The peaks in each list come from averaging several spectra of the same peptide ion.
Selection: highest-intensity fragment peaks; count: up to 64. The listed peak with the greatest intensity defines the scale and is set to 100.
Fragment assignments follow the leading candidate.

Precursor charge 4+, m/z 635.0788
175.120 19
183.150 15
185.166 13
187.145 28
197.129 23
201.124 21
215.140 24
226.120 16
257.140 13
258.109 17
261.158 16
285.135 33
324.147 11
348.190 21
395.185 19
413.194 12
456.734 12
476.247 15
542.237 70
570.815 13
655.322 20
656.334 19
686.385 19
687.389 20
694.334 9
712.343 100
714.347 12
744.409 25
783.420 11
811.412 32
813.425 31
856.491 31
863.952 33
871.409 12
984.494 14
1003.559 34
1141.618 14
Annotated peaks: y2 +NK at 261.158, y3 +S at 348.190, y4 +Q at 476.247, y6 +PL at 686.385, y8 +IG at 856.491, y9 +F at 1003.559, y10++ +H at 570.815, y14++ at 813.425, y15++ +T at 863.952, b2 +HF at 285.135, b3 +Q at 413.194, b4 +E at 542.237, b5 +L at 655.322, b6 +G at 712.343, b7 +V at 811.412, b8++ +T at 456.734, b3-H2O at 395.185, b6-H2O at 694.334, a2 at 257.140, a7 at 783.420, int. VT at 201.124, int. QE at 258.109, int. WH at 324.147
Rank 1: HFQELGVTGLEWHFIGPLQSNK
Match confidence: 0.99
Alternatives: none
Monoisotopic mass: 2536.2863 Da; Source protein: Pyridoxal phosphate homeostasis protein (yggS, P67080); Protein's organism: Escherichia coli; Stretches of unproven order: H1-F2, G9-W12, I15-G16, P17-L18, N21-K22

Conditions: The sample derives from Escherichia coli. Ions fragmented via HCD.